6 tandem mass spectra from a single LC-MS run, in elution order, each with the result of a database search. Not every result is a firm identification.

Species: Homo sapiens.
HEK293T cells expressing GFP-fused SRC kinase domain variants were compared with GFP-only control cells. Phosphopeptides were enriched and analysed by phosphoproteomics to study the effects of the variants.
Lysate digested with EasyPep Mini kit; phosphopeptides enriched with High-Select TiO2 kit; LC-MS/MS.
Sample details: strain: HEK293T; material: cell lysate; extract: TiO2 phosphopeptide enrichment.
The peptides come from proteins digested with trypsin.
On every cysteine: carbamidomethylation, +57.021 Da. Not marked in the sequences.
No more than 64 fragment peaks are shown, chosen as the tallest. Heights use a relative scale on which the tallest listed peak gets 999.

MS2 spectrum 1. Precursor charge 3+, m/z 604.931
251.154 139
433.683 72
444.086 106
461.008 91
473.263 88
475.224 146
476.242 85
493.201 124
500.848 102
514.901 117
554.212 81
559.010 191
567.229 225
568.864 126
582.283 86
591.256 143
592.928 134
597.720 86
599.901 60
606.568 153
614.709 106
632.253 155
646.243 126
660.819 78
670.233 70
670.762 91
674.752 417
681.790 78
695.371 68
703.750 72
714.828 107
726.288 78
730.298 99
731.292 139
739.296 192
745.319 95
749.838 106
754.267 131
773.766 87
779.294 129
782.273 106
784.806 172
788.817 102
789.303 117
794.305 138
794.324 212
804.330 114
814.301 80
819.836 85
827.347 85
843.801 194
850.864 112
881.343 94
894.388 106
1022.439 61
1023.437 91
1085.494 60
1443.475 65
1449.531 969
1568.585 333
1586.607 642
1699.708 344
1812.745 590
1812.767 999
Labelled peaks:
- y9++, 646.243
- y10++, 674.752
- y12-H2O++, 784.806
- b13++, 819.836
- y12-H2O, 1568.585
- y12, 1586.607
- p, 1812.767
Possible peptides: {"IIHTGERPY[Phospho]ECSDR": "90%"}
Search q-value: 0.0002; Measured neutral mass: 1811.771 Da

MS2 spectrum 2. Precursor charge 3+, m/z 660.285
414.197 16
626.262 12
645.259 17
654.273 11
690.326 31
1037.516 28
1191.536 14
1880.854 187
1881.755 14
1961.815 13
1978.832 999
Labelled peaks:
- y7++, 414.197
- b11++, 645.259
- p-H2O+++, 654.273
- y6, 690.326
- y9, 1037.516
- b11-H3PO4, 1191.536
- p, 1978.832
Possible peptides: {"SRSDEEAS[Phospho]PLHPACSQK": "40%", "S[Phospho]RSDEEASPLHPACSQK": "10%", "SRS[Phospho]DEEASPLHPACSQK": "10%"}
Measured neutral mass: 1977.833 Da

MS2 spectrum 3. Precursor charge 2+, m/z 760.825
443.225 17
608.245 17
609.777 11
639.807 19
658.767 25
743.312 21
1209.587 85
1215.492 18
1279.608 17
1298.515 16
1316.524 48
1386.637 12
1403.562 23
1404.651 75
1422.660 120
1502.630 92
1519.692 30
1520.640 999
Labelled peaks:
- y4, 443.225
- b12++, 608.245
- b13-H3PO4++, 609.777
- y13-H3PO4++, 639.807
- b13++, 658.767
- y12, 1209.587
- b13-H2O, 1298.515
- b13, 1316.524
- b14, 1403.562
- p, 1520.640
Possible peptides: {"GSS[Phospho]PSHSATSVHTSV": "85%"}
Measured neutral mass: 1519.635 Da

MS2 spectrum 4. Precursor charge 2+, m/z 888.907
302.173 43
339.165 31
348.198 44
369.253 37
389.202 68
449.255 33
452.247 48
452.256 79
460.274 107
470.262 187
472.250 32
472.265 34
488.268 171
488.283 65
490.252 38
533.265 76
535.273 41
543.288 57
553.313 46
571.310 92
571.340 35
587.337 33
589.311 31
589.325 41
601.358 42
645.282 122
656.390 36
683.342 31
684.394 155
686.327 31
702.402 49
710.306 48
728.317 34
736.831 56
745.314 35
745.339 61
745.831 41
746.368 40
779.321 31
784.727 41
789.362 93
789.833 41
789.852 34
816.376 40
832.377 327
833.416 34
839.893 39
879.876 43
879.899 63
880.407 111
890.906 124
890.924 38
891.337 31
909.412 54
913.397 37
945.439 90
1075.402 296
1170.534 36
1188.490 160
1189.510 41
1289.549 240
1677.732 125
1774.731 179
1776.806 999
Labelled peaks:
- internal SIT, 302.173
- internal TSSI, 389.202
- a5, 460.274
- b5-H2O, 470.262
- b5, 488.268
- y5, 533.265
- b6-H2O, 571.310
- b6, 589.325
- y11++, 645.282
- b7-H2O, 684.394
- b7, 702.402
- y13-NH3++, 736.831
- y13++, 745.339
- y8, 832.377
- p-H2O++, 879.899
- p-NH3++, 880.407
- b8, 945.439
- y9, 1075.402
- y10, 1188.490
- y11, 1289.549
- y15, 1677.732
- p, 1776.806
Possible peptides: {"VTSSITIY[Phospho]PSDSSSPR": "90%"}
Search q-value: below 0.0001; Measured neutral mass: 1775.799 Da

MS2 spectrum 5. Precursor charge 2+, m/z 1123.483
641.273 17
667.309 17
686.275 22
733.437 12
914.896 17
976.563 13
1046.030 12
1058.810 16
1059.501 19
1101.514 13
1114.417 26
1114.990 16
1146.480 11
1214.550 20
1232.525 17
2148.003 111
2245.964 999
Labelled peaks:
- b7-H2O, 667.309
- y6, 686.275
- p-NH3++, 1114.990
- b12, 1214.550
- y11, 1232.525
- p, 2245.964
Possible peptides: {"GPLNSESSNQSLCSVGSLS[Phospho]DK": "30%", "GPLNSESSNQSLCSVGS[Phospho]LSDK": "30%"}
Measured neutral mass: 2244.951 Da

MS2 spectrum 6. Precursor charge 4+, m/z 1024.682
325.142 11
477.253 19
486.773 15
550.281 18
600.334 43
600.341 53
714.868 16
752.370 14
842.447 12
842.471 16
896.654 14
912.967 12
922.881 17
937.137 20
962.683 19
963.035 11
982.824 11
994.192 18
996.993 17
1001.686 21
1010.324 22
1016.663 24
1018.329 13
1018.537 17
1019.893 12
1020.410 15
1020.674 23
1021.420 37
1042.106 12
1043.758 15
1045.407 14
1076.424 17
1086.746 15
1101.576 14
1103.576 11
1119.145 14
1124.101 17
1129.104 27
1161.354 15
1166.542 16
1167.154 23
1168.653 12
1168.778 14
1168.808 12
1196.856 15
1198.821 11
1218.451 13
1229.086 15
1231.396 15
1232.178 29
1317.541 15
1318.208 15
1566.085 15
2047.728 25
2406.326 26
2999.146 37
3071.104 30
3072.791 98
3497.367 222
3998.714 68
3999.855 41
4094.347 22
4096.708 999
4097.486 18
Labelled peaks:
- y8-NH3++, 477.253
- y9++, 550.281
- y5, 600.334
- y12++, 714.868
- y7, 842.471
- p-NH3++++, 1020.410
- b18++, 1021.420
Possible peptides: {"LKNGFPHPEPDCNPS[Phospho]EAASEES[Phospho]NSEIEQEIPVEQK": "20%", "LKNGFPHPEPDCNPS[Phospho]EAAS[Phospho]EESNSEIEQEIPVEQK": "15%", "LKNGFPHPEPDCNPS[Phospho]EAASEESNS[Phospho]EIEQEIPVEQK": "10%", "LKNGFPHPEPDCNPSEAAS[Phospho]EES[Phospho]NSEIEQEIPVEQK": "5%"}
Measured neutral mass: 4094.699 Da